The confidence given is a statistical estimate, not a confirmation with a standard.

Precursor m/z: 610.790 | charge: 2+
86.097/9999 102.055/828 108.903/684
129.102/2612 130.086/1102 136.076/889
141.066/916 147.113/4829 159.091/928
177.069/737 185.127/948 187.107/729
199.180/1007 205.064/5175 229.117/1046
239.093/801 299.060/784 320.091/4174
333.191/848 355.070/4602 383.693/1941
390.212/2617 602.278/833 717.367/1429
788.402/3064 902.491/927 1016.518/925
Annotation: 147.113 is y1 +K, 333.191 is y2 +W, 390.212 is y3 +G, 717.367 is y6 +NNV, 788.402 is y7 +A, 1016.518 is y9 +DL, 205.064 is b2 +M(ox)G, 320.091 is b3 +D, 129.102 is y1-18, 130.086 is y1-17, 141.066 is b2-64, 177.069 is a2, 602.278 is p-17^2, 185.127 is int(LA), 229.117 is int(DL), 86.097 is Imm-L/I, 159.091 is Imm-W
Top candidate: M(ox)GDLANNVGWK
Estimated confidence: 99%
Alternatives: none in contention
Modified residues: oxidation on M1
Chemical formula: C52H81N15O17S
Share of listed intensity explained: 76%
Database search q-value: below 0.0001
Source protein: RL13A, ribosomal protein 13A 60S large ribosomal subunit (RL13A, B8C0R3)
Location: 138-148
Stretches of unproven order: M1-G2, N6-V8

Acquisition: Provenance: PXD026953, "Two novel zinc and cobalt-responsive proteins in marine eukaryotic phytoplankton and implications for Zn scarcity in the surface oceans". The study asks how marine diatoms respond at the proteome level to scarce zinc and cobalt, and identifies two Zn/Co responsive proteins (ZCRP-A and ZCRP-B). In this dataset, Thalassiosira pseudonana cultures grown with added zinc (no cobalt) or with a range of added cobalt (no zinc) were analysed by label-free global proteomics. Recorded for this sample: organism: Thalassiosira pseudonana; strain: CCMP1335; material: whole cells; treatment: zinc added (no cobalt); time: log phase; medium: EDTA-buffered trace metal seawater medium. Digestion enzyme: trypsin. The experiment used Q Exactive as its mass spectrometer.